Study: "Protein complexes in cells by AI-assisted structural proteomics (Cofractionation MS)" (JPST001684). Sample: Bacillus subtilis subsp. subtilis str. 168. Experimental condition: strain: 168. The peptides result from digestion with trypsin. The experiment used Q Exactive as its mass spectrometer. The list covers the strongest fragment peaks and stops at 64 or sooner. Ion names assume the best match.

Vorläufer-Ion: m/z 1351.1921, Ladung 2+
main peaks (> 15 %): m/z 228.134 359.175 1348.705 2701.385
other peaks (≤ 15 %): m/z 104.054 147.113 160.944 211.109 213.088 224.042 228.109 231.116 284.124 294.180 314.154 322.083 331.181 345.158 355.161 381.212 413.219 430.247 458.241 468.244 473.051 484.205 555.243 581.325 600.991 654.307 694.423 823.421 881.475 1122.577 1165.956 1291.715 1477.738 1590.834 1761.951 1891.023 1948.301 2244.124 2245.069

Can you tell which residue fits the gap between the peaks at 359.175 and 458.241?
gap=99.066; residue=valine (V); residue mass=99.068

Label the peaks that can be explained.
228.134 (b2); 359.175 (b3); 2701.385 (prec); 1348.705 (y12); 1477.738 (y13); 1590.834 (y14); 484.205 (int. PDAAE); 468.244 (y4); 555.243 (int. PDAAEA); 1122.577 (y21++); 581.325 (y5); 430.247 (a4); 458.241 (b4); 355.161 (int. PDAA); 345.158 (int. NMV); 381.212 (y3); 2244.124 (y21); 104.054 (immonium M); 284.124 (int. PDA); 694.423 (y6); 331.181 (a3); 211.109 (b2-NH3); 294.180 (y2); 147.113 (y1); 231.116 (int. MV); 213.088 (int. PD)

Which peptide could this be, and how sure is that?
LNMVPDAAEAVIEGPKNEEILSSFK
Probability correct: 0.99